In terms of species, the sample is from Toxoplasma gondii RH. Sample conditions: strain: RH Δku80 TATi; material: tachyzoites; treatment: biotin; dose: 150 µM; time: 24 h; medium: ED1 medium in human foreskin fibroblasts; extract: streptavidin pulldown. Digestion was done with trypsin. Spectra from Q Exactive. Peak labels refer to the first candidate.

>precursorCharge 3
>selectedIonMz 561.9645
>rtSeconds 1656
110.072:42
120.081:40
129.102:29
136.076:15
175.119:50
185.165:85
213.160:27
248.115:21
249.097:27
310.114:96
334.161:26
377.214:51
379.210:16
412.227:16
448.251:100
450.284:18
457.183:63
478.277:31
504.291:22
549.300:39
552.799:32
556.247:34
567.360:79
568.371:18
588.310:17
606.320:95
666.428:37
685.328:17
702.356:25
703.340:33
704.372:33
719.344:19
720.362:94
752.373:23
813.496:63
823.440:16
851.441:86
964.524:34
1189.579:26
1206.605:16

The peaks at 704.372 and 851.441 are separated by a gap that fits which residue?
That is a gap of 147.069, so it matches phenylalanine (F) (residue mass 147.068).

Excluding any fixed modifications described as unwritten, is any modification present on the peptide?
None to report.

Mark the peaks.
* 175.119 = y1 +R
* 377.214 = y3 +TT
* 448.251 = y4 +A
* 549.300 = y5 +T
* 606.320 = y6 +G
* 720.362 = y7 +N
* 1206.605 = y11
* 213.160 = b2 +VL
* 478.277 = b4 +QH
* 704.372 = b6 +PE
* 851.441 = b7 +F
* 964.524 = b8 +L
* 588.310 = y6-H2O
* 702.356 = y7-H2O
* 703.340 = y7-NH3
* 1189.579 = y11-NH3
* 185.165 = a2
* 450.284 = a4
* 823.440 = a7
* 379.210 = internal-LQH
* 110.072 = imm H
* 120.081 = imm F

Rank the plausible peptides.
VLQHPEFLNGTATTR
Estimated confidence: high

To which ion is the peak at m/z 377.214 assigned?
The identity of the m/z 377.214 peak is y3: the last 3 residues (TTR), charge 1+.